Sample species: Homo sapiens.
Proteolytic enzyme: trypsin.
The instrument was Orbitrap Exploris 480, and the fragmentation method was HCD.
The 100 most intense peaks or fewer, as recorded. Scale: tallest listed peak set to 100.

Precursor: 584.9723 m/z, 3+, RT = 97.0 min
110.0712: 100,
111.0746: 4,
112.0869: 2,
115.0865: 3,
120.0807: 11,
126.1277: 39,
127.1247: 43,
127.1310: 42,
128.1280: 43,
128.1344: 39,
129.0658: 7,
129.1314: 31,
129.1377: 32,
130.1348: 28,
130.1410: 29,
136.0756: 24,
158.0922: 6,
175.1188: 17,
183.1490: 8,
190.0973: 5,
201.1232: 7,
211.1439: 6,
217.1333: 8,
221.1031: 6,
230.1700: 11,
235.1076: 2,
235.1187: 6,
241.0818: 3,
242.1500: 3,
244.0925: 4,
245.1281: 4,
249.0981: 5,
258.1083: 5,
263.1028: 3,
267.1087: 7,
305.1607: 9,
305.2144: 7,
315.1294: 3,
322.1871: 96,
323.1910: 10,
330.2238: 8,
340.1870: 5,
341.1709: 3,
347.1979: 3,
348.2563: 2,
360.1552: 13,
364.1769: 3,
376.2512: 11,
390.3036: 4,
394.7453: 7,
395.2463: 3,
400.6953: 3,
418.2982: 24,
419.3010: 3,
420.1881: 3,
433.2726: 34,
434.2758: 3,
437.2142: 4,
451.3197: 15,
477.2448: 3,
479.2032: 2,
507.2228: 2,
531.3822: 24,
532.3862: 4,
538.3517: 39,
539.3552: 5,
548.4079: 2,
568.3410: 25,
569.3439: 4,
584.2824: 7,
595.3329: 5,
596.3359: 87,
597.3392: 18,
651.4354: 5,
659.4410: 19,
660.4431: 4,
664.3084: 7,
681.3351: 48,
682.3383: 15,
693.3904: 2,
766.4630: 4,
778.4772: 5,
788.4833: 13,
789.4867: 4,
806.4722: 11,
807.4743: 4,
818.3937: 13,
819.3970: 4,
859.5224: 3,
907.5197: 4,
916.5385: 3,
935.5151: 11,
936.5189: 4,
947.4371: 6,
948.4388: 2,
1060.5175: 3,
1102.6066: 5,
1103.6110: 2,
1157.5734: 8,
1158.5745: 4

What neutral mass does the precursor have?
With 1.00728 as the proton mass, (m/z − 1.00728) × 3 = 1751.895 Da.

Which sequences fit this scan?
[+304.2071]-AGYPLEHPFDFR
Reliability: secure

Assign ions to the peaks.
y1 = 175.1188, y2 = 322.1871, y3 = 437.2142, y5 = 681.3351, y5^2 = 341.1709, y6 = 818.3937, y7 = 947.4371, y8 = 1060.5175, y9 = 1157.5734, b1 = 376.2512, b2 = 433.2726, b3 = 596.3359, b4 = 693.3904, b5 = 806.4722, b6 = 935.5151, y1-NH3 = 158.0922, y2-NH3 = 305.1607, y3-NH3 = 420.1881, y5-NH3 = 664.3084, y6-H2O^2 = 400.6953, a1 = 348.2563, a3 = 568.3410, a5 = 778.4772, a6 = 907.5197, PL-CO internal = 183.1490, PL internal = 211.1439, PF-CO internal = 217.1333, FD-CO internal = 235.1076, HP internal = 235.1187, PF internal = 245.1281, EH-H2O internal = 249.0981, FD internal = 263.1028, EH internal = 267.1087, PLE internal = 340.1870, PFD internal = 360.1552, PLEH internal = 477.2448, PFDF internal = 507.2228, immonium H = 110.0712, immonium R-NH3 = 112.0869, immonium F = 120.0807, immonium Y = 136.0756, tag ion = 305.2144, reporter ion = 126.1277, reporter ion = 127.1247, reporter ion = 127.1310, reporter ion = 128.1280, reporter ion = 128.1344, reporter ion = 129.1314, reporter ion = 129.1377, reporter ion = 130.1348, reporter ion = 130.1410, immonium H+i = 111.0746, y2+i = 323.1910, b2+i = 434.2758, a3+i = 569.3439, b3+i = 597.3392, y5+i = 682.3383, b5+i = 807.4743, y6+i = 819.3970, b6+i = 936.5189, y7+i = 948.4388, y9+i = 1158.5745
Probable second peptide in the scan: [+304.2071]-ILQEAGADISK[+304.2071], 3+, precursor 585.02. Ions: y1 = 451.3197, b2 = 531.3822, y2 = 538.3517, y3 = 651.4354, b3 = 659.4410, y4 = 766.4630, b4 = 788.4833, b5 = 859.5224, b6 = 916.5385, b8 = 1102.6066